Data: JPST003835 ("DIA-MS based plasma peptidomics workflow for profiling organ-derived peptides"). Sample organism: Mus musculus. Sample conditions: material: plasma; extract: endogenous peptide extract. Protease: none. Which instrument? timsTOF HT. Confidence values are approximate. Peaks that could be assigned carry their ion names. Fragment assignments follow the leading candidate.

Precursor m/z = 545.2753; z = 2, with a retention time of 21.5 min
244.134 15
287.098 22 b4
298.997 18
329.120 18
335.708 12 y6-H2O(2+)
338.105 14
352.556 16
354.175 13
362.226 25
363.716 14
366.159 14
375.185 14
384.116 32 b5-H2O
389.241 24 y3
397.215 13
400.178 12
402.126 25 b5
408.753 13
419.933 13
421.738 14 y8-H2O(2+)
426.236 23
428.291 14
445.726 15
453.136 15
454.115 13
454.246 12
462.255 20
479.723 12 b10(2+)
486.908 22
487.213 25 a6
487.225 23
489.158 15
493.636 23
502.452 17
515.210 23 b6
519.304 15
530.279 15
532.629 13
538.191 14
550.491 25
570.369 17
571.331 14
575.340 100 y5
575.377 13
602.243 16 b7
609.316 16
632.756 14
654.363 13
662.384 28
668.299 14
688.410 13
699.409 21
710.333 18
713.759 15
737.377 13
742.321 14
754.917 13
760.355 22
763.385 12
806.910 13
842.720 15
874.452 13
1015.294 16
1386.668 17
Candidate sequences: {"DGGGDISVKEL": 0.99}
PTMs: none
Molecular formula: C45H76N12O19
Calculated monoisotopic mass: 1088.5350 Da
Mass error: +1.0 ppm
Explained intensity: 26%
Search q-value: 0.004
Organism: Mus musculus
Observed mass: 1088.536 Da
Stretches of unproven order: D1-G4, K9-E10